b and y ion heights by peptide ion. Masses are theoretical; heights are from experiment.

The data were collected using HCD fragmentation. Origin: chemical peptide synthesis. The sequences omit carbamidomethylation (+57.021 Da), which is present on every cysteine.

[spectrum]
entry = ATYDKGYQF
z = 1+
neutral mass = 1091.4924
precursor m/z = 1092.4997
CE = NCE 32
Product m/z  I  annotation
173.092  405  b2
294.145  105  y2
336.155  45  b3
451.182  612  b4
579.277  338  b5
636.299  999  b6
642.325  641  y5
757.352  288  y6
799.362  790  b7
920.415  151  y7
927.421  316  b8

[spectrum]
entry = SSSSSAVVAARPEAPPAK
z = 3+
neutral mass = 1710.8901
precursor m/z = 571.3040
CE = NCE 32
Product m/z  I  annotation
147.113  312  y1
175.071  498  b2
218.150  50  y2
315.203  140  y3
355.198  51  y7^2
412.255  687  y4
468.767  89  y9^2
483.293  148  y5
504.285  331  y10^2
553.819  686  y11^2
603.354  722  y12^2
638.872  626  y13^2
682.388  640  y14^2
709.388  149  y7
725.904  564  y15^2
769.420  999  y16^2
812.936  80  y17^2
865.489  139  y8
936.526  172  y9
1007.563  226  y10
1106.632  155  y11
1205.700  51  y12

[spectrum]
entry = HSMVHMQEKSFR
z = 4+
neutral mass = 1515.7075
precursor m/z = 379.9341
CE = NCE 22
Product m/z  I  annotation
175.119  123  y1
205.113  170  y3^2
225.098  97  b2
269.161  58  y4^2
296.637  374  b5^2
309.157  14  y7^3
322.187  259  y2
333.682  10  y5^2
354.843  329  y8^3
356.139  176  b3
362.157  94  b6^2
370.172  57  b9^3
387.866  52  y9^3
397.711  61  y6^2
399.183  90  b10^3
409.219  999  y3
426.186  326  b7^2
431.546  52  y10^3
455.207  373  b4
460.557  370  y11^3
463.232  756  y7^2
490.707  380  b8^2
531.761  383  y8^2
537.314  73  y4
554.755  85  b9^2
581.295  83  y9^2
592.266  64  b5
646.816  11  y10^2
666.357  63  y5
723.307  33  b6
794.416  33  y6
851.365  9  b7
925.456  15  y7
980.408  10  b8

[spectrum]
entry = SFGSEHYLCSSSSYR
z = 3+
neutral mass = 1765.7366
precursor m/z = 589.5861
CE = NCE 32
Product m/z  I  annotation
175.119  82  y1
235.108  194  b2
292.129  34  b3
338.182  46  y2
425.214  87  y3
512.246  194  y4
599.278  197  y5
630.277  309  y10^2
645.263  19  b6
686.310  363  y6
694.799  39  y11^2
738.315  54  y12^2
766.825  999  y13^2
808.326  45  b7
840.360  64  y14^2
846.341  391  y7
921.410  54  b8
959.425  348  y8
1122.488  272  y9
1259.547  25  y10

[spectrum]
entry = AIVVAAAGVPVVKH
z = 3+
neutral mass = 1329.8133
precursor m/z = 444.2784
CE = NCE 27
Product m/z  I  annotation
156.077  331  y1
185.128  734  b2
284.172  93  y2
284.197  218  b3
290.184  508  y5^2
383.240  88  y3
403.748  156  y8^2
439.266  194  y9^2
474.785  540  y10^2
482.309  45  y4
524.319  478  y11^2
525.340  53  b6
573.853  641  y12^2
579.361  999  y5
653.398  69  b8
678.430  52  y6
735.451  369  y7
806.488  306  y8
877.525  210  y9
948.562  360  y10